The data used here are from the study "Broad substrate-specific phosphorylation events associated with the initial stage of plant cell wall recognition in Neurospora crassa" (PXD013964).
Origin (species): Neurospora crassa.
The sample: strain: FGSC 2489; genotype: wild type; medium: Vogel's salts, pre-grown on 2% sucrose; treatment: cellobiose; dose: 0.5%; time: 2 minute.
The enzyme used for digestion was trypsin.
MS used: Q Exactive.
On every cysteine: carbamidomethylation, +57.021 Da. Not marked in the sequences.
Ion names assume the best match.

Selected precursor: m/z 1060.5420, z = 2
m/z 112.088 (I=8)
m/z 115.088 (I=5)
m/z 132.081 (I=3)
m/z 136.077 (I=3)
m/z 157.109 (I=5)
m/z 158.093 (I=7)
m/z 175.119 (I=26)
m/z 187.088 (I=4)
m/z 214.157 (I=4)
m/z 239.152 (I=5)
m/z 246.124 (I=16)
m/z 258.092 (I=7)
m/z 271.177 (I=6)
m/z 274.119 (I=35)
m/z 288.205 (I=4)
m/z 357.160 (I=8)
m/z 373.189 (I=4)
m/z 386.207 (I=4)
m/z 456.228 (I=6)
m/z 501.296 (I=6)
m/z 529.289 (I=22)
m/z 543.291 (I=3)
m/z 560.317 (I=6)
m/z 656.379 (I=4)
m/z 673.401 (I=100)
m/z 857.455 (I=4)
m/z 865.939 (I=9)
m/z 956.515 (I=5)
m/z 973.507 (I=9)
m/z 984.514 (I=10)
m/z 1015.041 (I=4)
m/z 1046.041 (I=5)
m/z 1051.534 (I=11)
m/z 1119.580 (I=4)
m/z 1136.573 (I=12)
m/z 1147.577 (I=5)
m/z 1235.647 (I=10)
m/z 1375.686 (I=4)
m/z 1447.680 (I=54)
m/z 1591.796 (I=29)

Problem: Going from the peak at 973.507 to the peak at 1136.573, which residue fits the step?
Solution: Peak-to-peak difference 163.066; matches tyrosine (Y), residue mass 163.063.

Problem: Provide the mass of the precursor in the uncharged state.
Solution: From (m/z − 1.00728) × 2 we get 2119.069 Da.

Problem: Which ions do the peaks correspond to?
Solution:
ion	m/z
y1 +R	175.12
y2 +L	288.21
y5 +GSQ	560.32
y6 +I	673.40
y10	973.51
y11 +Y	1136.57
y12 +V	1235.65
y15 +PCV	1591.80
b2 +SW	274.12
b3 +V	373.19
b4 +R	529.29
b8	984.51
b9 +Y	1147.58
b13	1447.68
y1-H2O	157.11
y1-NH3	158.09
y2-NH3	271.18
y5-NH3	543.29
y6-NH3	656.38
y16-NH3++	865.94
a2	246.12
a4	501.30
a8	956.52
a9	1119.58
precursor-H2O++	1051.53
internal-PC	258.09
internal-PCV	357.16
internal-IGSQ	386.21
internal-PCVV	456.23
immonium R-NH3	112.09
immonium Y	136.08

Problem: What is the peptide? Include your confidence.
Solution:
1) SWVRPCVVYGGADIGSQLR [0.99]

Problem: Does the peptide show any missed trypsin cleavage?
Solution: None.

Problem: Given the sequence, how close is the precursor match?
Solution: A theoretical m/z of 1060.5389 puts the error at +2.9 ppm.

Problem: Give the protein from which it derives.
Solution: ATP-dependent RNA helicase ded1 (drh-9, Q9P6U9), residues 306 to 324.